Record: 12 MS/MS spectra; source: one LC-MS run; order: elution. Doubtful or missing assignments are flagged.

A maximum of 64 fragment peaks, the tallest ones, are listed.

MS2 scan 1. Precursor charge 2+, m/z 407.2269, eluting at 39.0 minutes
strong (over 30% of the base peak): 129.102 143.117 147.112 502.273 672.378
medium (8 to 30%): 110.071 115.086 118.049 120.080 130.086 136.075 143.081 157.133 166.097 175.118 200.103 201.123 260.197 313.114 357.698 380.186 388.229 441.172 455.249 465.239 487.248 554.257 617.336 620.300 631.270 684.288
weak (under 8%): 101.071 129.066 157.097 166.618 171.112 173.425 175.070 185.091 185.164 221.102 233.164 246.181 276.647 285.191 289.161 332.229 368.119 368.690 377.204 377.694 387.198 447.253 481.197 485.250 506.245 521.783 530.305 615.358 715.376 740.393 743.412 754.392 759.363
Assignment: unknown

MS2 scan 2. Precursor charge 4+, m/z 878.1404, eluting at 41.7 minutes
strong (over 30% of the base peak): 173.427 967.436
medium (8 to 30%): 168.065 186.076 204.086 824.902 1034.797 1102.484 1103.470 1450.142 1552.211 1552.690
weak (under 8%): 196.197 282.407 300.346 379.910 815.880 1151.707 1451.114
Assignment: not identified

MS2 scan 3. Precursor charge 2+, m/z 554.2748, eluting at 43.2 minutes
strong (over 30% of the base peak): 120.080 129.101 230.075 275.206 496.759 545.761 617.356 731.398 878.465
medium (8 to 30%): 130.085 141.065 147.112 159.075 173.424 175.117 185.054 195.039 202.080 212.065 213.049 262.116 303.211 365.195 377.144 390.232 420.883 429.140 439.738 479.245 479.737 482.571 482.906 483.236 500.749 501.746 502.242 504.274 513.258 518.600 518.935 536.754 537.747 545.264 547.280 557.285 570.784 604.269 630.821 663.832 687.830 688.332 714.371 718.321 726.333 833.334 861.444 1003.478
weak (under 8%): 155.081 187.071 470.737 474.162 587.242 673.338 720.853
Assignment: no confident match

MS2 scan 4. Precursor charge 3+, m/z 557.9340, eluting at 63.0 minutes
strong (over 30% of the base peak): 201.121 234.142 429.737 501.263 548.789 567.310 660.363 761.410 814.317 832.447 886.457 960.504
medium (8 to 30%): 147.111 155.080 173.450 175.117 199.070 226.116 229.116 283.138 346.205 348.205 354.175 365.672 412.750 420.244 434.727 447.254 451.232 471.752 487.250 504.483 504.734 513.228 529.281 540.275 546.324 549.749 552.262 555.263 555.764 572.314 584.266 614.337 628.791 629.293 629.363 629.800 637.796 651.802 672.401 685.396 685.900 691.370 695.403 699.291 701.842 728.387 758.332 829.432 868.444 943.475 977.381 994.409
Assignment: QAPGPARDYSQYYR - 25%
Labelled peaks: 175.117 (y1 +R), 629.293 (y4 +QYY), 994.409 (y7 +DYS), 354.175 (b4), 451.232 (b5 +P), 699.291 (y5-NH3), 977.381 (y7-NH3), 660.363 (b7-H2O), 552.262 (precursor-NH3³⁺)
Another precursor seems to contribute: DLGTNLPEQK, 2+, precursor 557.79. Ions: 147.111 (y1), 229.116 (b2), 501.263 (y4), 728.387 (y6), 829.432 (y7), 886.457 (y8)

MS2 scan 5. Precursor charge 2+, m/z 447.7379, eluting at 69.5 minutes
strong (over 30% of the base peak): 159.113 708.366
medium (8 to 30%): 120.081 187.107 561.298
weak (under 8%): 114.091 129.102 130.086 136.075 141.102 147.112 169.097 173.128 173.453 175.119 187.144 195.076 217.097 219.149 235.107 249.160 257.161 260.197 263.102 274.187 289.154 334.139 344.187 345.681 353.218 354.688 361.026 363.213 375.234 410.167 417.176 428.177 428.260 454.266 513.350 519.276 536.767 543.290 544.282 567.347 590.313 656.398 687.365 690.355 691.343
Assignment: SVFDATVR - 90%
Bonds covered: 5 of 7
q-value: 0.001
Labelled peaks: 175.119 (y1 +R), 274.187 (y2 +V), 375.234 (y3 +T), 561.298 (y5 +DA), 708.366 (y6 +F), 354.688 (y6²⁺), 187.107 (b2 +SV), 257.161 (y2-NH3), 428.260 (y4-H2O), 543.290 (y5-H2O), 690.355 (y6-H2O), 691.343 (y6-NH3), 345.681 (y6-H2O²⁺), 169.097 (b2-H2O), 159.113 (a2), 235.107 (int. FD-CO), 263.102 (int. FD), 334.139 (int. FDA), 120.081 (Imm-F)

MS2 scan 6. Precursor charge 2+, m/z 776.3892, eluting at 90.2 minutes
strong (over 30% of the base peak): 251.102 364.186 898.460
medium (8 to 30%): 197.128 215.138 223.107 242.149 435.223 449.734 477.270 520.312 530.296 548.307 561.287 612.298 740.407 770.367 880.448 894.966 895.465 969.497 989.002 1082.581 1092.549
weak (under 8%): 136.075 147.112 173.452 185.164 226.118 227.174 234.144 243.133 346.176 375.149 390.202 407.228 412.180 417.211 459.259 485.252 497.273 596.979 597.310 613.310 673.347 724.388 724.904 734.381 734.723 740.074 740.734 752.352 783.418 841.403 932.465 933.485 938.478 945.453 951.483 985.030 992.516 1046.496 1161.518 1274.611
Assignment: no reliable match

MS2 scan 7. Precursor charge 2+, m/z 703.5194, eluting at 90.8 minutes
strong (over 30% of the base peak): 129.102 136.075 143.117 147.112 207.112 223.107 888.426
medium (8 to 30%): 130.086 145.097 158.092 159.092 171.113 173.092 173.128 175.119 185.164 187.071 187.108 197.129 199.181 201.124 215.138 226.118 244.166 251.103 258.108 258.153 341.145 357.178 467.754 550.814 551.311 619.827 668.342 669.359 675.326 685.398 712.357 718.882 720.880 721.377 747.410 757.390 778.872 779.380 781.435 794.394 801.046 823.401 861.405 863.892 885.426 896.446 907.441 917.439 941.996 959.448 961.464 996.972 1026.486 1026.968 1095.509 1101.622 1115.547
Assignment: unassigned

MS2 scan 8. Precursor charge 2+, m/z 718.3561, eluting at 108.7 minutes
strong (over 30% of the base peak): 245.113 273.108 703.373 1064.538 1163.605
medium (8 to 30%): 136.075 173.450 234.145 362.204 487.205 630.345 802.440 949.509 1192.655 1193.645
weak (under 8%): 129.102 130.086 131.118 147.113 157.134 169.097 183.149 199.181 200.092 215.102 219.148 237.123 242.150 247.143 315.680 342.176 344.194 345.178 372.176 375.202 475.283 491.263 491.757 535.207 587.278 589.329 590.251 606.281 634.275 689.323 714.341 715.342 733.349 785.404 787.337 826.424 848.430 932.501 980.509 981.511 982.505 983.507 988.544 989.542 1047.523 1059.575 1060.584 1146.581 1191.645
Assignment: no reliable match

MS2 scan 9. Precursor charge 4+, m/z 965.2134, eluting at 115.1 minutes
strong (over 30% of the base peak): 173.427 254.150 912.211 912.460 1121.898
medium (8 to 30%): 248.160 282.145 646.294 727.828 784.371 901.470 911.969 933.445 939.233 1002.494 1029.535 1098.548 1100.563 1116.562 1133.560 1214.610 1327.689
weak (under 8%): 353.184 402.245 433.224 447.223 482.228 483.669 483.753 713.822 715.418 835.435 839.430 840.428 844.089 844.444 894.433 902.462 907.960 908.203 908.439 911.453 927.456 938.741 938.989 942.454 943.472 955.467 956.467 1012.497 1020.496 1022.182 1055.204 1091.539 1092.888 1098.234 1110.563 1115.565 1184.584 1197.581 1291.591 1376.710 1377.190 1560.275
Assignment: unidentified

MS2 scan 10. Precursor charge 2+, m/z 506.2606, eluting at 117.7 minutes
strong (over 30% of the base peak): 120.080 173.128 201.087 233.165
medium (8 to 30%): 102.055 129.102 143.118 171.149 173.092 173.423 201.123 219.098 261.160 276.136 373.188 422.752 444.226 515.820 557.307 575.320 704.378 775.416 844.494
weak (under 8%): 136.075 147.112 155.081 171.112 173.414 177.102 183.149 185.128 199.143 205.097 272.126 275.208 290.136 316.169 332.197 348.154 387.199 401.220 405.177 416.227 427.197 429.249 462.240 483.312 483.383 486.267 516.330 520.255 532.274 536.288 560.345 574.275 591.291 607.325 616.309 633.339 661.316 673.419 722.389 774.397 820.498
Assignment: FLASVGFAEA - 80%
Labelled peaks: 219.098 (y2 +EA), 290.136 (y3 +A), 261.160 (b2 +FL), 332.197 (b3 +A), 575.320 (b6 +SVG), 722.389 (b7 +F), 201.087 (y2-H2O), 272.126 (y3-H2O), 401.220 (b4-H2O), 557.307 (b6-H2O), 704.378 (b7-H2O), 775.416 (b8-H2O), 233.165 (a2), 177.102 (int. GF-CO), 185.128 (int. LA), 205.097 (int. GF), 276.136 (int. GFA), 348.154 (int. FAE), 405.177 (int. GFAE), 102.055 (Imm-E), 120.080 (Imm-F)

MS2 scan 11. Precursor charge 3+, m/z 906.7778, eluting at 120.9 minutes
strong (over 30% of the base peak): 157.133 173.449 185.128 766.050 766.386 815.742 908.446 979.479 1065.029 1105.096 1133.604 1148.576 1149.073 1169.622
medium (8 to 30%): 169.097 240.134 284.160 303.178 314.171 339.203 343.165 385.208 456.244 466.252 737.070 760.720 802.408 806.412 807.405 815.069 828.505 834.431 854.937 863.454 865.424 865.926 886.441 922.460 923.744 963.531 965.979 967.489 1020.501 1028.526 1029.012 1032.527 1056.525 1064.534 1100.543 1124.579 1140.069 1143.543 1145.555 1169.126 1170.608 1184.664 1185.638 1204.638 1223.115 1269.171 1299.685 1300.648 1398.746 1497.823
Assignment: unidentified

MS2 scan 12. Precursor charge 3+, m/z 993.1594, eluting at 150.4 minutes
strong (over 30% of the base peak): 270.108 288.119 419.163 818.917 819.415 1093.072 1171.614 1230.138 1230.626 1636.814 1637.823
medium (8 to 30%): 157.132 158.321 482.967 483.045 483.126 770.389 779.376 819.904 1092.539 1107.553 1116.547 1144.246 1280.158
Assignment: unknown

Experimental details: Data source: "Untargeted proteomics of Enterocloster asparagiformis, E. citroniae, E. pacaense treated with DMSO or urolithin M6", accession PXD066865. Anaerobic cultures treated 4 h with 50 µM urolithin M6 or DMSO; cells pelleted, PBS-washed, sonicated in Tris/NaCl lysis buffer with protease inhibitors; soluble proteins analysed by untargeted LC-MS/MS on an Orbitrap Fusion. Recorded for this sample: material: cell lysate; treatment: vehicle (DMSO); time: 4 h. The peptides result from digestion with trypsin. MS instrument: Orbitrap Fusion.